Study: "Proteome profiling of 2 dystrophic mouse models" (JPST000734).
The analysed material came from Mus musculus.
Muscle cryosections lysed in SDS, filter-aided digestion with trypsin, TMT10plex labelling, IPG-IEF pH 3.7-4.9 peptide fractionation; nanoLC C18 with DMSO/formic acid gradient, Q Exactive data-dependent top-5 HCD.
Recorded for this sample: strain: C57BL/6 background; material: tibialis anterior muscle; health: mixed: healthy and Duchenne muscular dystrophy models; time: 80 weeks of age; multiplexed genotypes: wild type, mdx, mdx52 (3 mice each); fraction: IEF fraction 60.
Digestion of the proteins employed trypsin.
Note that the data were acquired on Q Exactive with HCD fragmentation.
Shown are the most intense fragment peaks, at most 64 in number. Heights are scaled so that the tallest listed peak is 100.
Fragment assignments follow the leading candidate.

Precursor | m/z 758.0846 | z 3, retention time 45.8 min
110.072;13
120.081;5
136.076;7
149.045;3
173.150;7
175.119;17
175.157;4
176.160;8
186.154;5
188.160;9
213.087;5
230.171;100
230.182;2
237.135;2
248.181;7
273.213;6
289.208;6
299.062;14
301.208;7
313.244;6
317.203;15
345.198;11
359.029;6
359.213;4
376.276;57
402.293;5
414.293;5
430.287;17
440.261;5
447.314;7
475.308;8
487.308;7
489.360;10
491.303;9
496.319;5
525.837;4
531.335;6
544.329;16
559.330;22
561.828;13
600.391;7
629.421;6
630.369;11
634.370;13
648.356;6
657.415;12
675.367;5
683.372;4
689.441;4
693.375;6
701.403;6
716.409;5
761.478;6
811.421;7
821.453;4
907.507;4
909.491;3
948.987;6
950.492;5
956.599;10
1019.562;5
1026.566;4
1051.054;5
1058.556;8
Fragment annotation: 376.276 = y1 | 491.303 = y2 | 693.375 = y3 | 907.507 = y5 | 317.203 = b1 | 430.287 = b2 | 544.329 = b3 | 657.415 = b4 | 561.828 = b8 2+ | 683.372 = b10 2+ | 948.987 = b14 2+ | 675.367 = y3-H2O | 289.208 = a1 | 402.293 = a2 | 629.421 = a4 | 230.171 = whole tag
Assignment: (tmt)-SINLPRPDNETLW(ox)DK(tmt)
ID confidence: good, 90%
PTMs: a TMT 6/10/11-plex tag on the N-terminus, oxidation on W13 and a TMT 6/10/11-plex tag on K15 | Elemental formula: C95[13C]8H164N24[15N]2O31 | Monoisotopic mass: 2271.2265 Da | Bonds covered: 9 of 14 | Observed mass: 2271.232 Da | Residues whose order the peaks leave open: P5-D8, N9-E10, T11-L12